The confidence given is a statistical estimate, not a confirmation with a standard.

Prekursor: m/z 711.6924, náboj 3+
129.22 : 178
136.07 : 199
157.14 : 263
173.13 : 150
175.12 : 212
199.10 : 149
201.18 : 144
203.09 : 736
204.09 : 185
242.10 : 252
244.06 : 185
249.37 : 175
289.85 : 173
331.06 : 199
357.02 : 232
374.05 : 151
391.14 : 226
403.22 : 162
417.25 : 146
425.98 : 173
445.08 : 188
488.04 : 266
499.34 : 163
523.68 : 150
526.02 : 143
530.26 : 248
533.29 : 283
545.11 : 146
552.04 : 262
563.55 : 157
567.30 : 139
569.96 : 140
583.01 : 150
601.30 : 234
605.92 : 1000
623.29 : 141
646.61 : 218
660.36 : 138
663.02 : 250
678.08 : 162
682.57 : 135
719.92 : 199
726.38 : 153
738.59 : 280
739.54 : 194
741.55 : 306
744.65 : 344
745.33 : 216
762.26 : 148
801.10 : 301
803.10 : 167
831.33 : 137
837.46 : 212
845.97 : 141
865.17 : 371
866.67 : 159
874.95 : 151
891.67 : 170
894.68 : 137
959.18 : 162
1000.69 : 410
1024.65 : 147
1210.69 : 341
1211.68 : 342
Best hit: SDSDGALYNPLYVHAGVGLGK (almost certain)
PTMs: none | Precursor error: +0.7 ppm | Explained intensity: 40% | Backbone bonds with an ion: 12 of 20 | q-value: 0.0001 | Species: Methylorubrum extorquens | Residues the ladder does not order: S1-D2, S3-D4, G5-A6, P10-L11, V17-K21
Annotated peaks: Imm-Y at 136.07, a2 at 175.12, b2 at 203.09, y6 at 530.26, b6 at 533.29, b11^2 at 567.30, y7 at 601.30, y12^2 at 605.92, y13^2 at 663.02, y8 at 738.59, y14^2 at 744.65, y15^2 at 801.10, b16^2 at 831.33, y9 at 837.46, y17^2 at 865.17, y10 at 1000.69, y12 at 1210.69

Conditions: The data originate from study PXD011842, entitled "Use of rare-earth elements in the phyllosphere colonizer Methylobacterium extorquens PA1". The sample originates from Methylorubrum extorquens PA1. Proteolytic enzyme: trypsin. The instrument in this experiment was Orbitrap Fusion; ions were fragmented by HCD. Fragment tolerance: 0.5 m/z.